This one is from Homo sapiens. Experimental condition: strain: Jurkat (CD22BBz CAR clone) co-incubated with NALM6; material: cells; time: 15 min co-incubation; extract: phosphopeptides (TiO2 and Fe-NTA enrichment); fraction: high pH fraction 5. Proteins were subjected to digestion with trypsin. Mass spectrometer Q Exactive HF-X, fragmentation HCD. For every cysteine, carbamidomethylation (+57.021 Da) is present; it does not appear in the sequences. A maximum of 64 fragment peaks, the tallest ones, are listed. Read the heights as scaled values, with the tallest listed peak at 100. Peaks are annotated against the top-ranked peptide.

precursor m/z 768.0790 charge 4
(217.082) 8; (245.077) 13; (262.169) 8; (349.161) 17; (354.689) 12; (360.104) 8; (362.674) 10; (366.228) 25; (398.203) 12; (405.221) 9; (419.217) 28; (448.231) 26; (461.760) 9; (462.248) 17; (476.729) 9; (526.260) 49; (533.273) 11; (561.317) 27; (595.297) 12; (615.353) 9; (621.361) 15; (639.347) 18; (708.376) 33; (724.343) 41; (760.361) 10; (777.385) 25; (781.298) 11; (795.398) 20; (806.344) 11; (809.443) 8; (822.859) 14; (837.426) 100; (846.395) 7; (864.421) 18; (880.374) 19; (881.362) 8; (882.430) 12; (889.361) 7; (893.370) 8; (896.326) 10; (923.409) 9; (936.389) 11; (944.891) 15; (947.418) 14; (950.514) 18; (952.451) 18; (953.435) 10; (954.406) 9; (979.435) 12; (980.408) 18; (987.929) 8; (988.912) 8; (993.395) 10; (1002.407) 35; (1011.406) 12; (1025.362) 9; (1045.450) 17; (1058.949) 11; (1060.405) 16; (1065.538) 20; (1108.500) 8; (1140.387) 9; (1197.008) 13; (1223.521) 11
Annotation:
217.082: int(DE-CO)
245.077: int(DE)
262.169: y2-NH3
349.161: int(PNH)
354.689: b6++
360.104: int(DED)
366.228: y3
398.203: y7-H3PO4++
419.217: b7++
448.231: int(PNHV)
462.248: b4
526.260: y4
533.273: b9++
561.317: b5
595.297: int(PNHVF)
639.347: y5
708.376: b6
724.343: int(PNHVFE)
795.398: y7-H3PO4
806.344: y6
837.426: b7
882.430: y8-H3PO4
889.361: y15-H3PO4++
893.370: y7
923.409: b15++
950.514: b8
979.435: b16-NH3++
980.408: y8
987.929: b16++
1011.406: y17-H3PO4++
1045.450: b17++
1060.405: y17++
1065.538: b9
1223.521: b21-H3PO4++
Hits:
1) IPNHVFEIDEDCEK[Label:2H(4)]DEDSSS[Phospho]LCSQK[Label:2H(4)] (prob. 0.90)
2) IPNHVFEIDEDCEK[Label:2H(4)]DEDSS[Phospho]SLCSQK[Label:2H(4)] (prob. 0.05)
Calculated mass: 3068.2868 Da; Precursor mass error: +0.0 ppm; Bond coverage: 14 of 24; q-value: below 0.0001; From protein: Dedicator of cytokinesis protein 11 (DOCK11, Q5JSL3); Residues: 139-163; Precursor neutral mass: 3068.287 Da